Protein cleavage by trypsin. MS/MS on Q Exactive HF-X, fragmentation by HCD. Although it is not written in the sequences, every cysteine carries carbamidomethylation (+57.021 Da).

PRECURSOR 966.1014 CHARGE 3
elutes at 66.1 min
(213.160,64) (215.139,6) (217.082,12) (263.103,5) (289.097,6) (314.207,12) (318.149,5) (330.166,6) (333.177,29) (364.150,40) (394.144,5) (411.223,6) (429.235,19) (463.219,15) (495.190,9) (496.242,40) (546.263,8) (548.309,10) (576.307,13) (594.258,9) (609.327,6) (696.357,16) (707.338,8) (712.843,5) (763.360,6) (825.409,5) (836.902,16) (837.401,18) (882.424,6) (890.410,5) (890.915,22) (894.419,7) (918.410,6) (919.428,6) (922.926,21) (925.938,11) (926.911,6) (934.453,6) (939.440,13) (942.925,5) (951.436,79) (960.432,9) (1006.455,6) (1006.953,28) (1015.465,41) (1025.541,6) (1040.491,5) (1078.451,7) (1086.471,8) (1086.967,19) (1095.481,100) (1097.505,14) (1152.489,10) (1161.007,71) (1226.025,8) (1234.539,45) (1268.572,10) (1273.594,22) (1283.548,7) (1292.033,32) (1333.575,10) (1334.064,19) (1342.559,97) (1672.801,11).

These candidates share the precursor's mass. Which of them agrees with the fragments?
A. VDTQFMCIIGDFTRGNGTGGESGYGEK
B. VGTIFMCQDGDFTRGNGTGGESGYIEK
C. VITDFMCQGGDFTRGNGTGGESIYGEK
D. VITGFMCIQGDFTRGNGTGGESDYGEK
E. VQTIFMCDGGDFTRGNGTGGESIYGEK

Select C (VITDFMCQGGDFTRGNGTGGESIYGEK). Matched ions (b and y): 3 for A, 14 for B, 28 for C, 7 for D and 17 for E.

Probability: 99%
Interpreted peaks:
- 333.177: y3 +GEK
- 496.242: y4 +Y
- 609.327: y5 +I
- 696.357: y6 +S
- 825.409: y7 +E
- 882.424: y8 +G
- 939.440: y9 +G
- 1040.491: y10 +T
- 1097.505: y11 +G
- 1268.572: y13 +GN
- 712.843: y14²⁺ +R
- 763.360: y15²⁺ +T
- 1672.801: y16 +F
- 836.902: y16²⁺
- 894.419: y17²⁺ +D
- 922.926: y18²⁺ +G
- 951.436: y19²⁺ +G
- 1015.465: y20²⁺ +Q
- 1095.481: y21²⁺ +C
- 1161.007: y22²⁺ +M
- 1234.539: y23²⁺ +F
- 1292.033: y24²⁺ +D
- 1342.559: y25²⁺ +T
- 213.160: b2 +VI
- 314.207: b3 +T
- 429.235: b4 +D
- 576.307: b5 +F
- 707.338: b6 +M
- 942.925: y19-NH3²⁺
- 1006.455: y20-H2O²⁺
- 1006.953: y20-NH3²⁺
- 1086.471: y21-H2O²⁺
- 1086.967: y21-NH3²⁺
- 1152.489: y22-NH3²⁺
- 1226.025: y23-NH3²⁺
- 1283.548: y24-NH3²⁺
- 1333.575: y25-H2O²⁺
- 1334.064: y25-NH3²⁺
- 411.223: b4-H2O
- 548.309: a5
- 960.432: precursor-NH3³⁺
- 215.139: int. IT
- 217.082: int. TD
- 263.103: int. DF
- 289.097: int. CQ
- 330.166: int. ITD
- 364.150: int. TDF
- 394.144: int. DFM
- 463.219: int. IYGE
- 495.190: int. TDFM
- 837.401: y16²⁺ M+1